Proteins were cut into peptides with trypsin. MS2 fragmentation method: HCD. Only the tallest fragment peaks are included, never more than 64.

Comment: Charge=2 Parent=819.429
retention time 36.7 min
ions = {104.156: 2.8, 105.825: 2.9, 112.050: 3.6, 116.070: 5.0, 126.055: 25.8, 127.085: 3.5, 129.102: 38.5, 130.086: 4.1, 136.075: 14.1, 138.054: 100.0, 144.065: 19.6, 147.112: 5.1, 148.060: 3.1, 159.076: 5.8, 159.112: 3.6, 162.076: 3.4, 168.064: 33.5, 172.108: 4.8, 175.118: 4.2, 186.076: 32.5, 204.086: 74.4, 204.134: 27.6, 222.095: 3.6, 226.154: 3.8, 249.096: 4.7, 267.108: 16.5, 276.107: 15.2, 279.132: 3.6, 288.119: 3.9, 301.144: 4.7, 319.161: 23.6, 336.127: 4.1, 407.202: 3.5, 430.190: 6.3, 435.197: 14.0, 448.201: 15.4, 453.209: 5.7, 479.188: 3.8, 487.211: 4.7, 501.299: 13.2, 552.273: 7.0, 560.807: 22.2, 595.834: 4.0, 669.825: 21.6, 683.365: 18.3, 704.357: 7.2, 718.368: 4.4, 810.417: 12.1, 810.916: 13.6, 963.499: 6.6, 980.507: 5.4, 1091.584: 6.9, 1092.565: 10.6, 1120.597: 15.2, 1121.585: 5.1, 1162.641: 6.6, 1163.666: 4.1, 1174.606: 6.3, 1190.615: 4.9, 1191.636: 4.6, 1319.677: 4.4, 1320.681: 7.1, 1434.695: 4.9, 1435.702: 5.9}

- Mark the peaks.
  129.102 -> y1-H2O, 204.134 -> y2, 319.161 -> y3, 448.201 -> y4, 136.075 -> Y immonium, 810.916 -> precursor-NH3²⁺, 810.417 -> precursor-H2O²⁺, 1091.584 -> b10, 430.190 -> y4-H2O, 159.076 -> b2, 147.112 -> y1, 130.086 -> y1-NH3, 595.834 -> b11²⁺, 288.119 -> b3

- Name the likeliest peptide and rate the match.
  TGEVTRVGYKVEDGK
Certainty: 99%
Could also be: none

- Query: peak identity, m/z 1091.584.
  The peak at m/z 1091.584 is assigned to b10, which represents the first 10 residues (TGEVTRVGYK), charge 1+.

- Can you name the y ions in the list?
  y1, y2, y3 and y4.